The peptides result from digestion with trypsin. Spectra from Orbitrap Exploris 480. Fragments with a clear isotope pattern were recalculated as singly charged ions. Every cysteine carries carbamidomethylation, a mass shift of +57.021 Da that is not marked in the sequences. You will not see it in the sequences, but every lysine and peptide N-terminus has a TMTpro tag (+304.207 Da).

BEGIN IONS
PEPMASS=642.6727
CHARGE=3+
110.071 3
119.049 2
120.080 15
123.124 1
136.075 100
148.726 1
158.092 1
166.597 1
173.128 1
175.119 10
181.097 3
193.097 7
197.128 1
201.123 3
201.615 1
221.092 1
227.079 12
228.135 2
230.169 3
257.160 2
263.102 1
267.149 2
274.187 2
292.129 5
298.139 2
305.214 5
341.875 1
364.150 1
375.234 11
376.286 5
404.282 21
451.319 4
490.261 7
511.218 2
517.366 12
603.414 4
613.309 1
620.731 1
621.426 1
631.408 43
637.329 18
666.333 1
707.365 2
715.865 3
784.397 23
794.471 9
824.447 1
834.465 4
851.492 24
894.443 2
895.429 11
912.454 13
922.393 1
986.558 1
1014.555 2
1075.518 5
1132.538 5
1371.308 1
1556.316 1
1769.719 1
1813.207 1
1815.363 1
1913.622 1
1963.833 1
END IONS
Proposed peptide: VLNYGYQFFDTVR, 0.99
Modified residues: only the fixed ones; Theoretical neutral mass: 1925.0008 Da; Mass error: -2.3 ppm
Marked peaks:
- 120.080: immonium F
- 136.075: immonium Y
- 158.092: y1-NH3+
- 173.128: TV-CO internal
- 175.119: y1+
- 193.097: YG-CO internal
- 201.123: TV internal
- 221.092: YG internal
- 228.135: LN internal
- 257.160: y2-NH3+
- 263.102: FD internal
- 274.187: y2+
- 292.129: YQ internal
- 305.214: intact tag
- 364.150: FDT internal
- 375.234: y3+
- 376.286: a1+
- 404.282: b1+
- 490.261: y4+
- 511.218: FFDT internal
- 517.366: b2+
- 603.414: a3+
- 631.408: b3+
- 637.329: y5+
- 784.397: y6+
- 794.471: b4+
- 834.465: b5-NH3+
- 851.492: b5+
- 894.443: y7-H2O+
- 895.429: y7-NH3+
- 912.454: y7+
- 986.558: a6+
- 1014.555: b6+
- 1075.518: y8+
- 1132.538: y9+